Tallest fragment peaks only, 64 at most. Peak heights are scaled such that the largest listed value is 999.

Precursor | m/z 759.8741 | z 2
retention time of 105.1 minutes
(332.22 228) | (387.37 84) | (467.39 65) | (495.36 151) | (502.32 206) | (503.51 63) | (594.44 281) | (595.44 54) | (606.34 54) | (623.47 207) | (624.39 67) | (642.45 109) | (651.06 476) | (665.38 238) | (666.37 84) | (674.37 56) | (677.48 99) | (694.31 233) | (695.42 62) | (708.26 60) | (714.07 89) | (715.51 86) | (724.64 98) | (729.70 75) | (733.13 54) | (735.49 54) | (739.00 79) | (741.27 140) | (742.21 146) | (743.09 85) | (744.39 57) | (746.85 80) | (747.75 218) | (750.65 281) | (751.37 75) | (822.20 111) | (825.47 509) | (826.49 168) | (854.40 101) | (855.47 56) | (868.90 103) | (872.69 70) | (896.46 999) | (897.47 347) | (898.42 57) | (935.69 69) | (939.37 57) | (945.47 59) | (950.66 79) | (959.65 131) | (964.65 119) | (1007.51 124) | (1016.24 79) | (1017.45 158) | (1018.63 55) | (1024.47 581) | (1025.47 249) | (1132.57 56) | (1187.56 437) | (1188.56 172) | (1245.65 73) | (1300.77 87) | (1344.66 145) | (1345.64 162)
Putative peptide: AFLYQAC[Carbamidomethyl]YDLVR (0.99)
PTMs: carbamidomethylation on C7
Calculated monoisotopic mass: 1517.7337 Da
Cleavages seen: 11 of 11
Neutral mass: 1517.734 Da
Order not shown by the fragments: none
Peak identities: 332.22: b3, 387.37: y3, 467.39: a4, 495.36: b4, 502.32: y4, 503.51: y4 isotope, 594.44: y9 2+, 606.34: b5-NH3, 623.47: b5, 624.39: b5 isotope, 651.06: y10 2+, 665.38: y5, 666.37: y5 isotope, 694.31: b6, 695.42: b6 isotope, 715.51: y11-H2O 2+, 724.64: y11 2+, 825.47: y6, 826.49: y6 isotope, 854.40: b7, 855.47: b7 isotope, 896.46: y7, 897.47: y7 isotope, 1007.51: y8-NH3, 1017.45: b8, 1018.63: b8 isotope, 1024.47: y8, 1025.47: y8 isotope, 1132.57: b9, 1187.56: y9, 1188.56: y9 isotope, 1245.65: b10, 1300.77: y10, 1344.66: b11

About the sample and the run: Sample source (organism): Magallana gigas. The sample: material: gill mitochondria; extract: phosphoprotein-enriched mitochondrial proteins. Digested with trypsin. The spectra were recorded with CID fragmentation. Fragments were measured at unit resolution, so match them within 0.5 m/z.